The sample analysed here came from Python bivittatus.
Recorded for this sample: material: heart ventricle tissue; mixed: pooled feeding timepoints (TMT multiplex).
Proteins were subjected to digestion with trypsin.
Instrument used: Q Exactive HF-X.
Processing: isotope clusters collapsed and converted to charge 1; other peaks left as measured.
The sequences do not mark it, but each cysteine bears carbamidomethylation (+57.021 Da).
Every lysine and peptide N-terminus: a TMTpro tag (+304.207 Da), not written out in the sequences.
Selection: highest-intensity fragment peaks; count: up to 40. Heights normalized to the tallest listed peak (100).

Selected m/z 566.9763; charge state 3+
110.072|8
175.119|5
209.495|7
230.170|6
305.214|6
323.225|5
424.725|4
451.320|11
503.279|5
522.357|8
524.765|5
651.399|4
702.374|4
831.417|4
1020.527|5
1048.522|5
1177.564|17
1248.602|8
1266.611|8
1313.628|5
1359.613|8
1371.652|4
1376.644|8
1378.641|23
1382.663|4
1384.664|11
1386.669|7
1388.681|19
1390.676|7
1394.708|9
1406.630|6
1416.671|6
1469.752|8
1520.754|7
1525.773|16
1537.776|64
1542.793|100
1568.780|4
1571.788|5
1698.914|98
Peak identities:
451.320	y1 +K
522.357	y2 +A
651.399	y3 +E
424.725	b4^2
1048.522	b6 +AE
524.765	b6^2
1177.564	b7 +E
1248.602	b8 +A
702.374	b3-NH3
831.417	b4-NH3
1020.527	a6
1698.914	prec
305.214	tag ion
Rank 1: ERQ[Deamidated]EAEEAK
How sure: uncertain, 60%
Precursor neutral mass: 1697.907 Da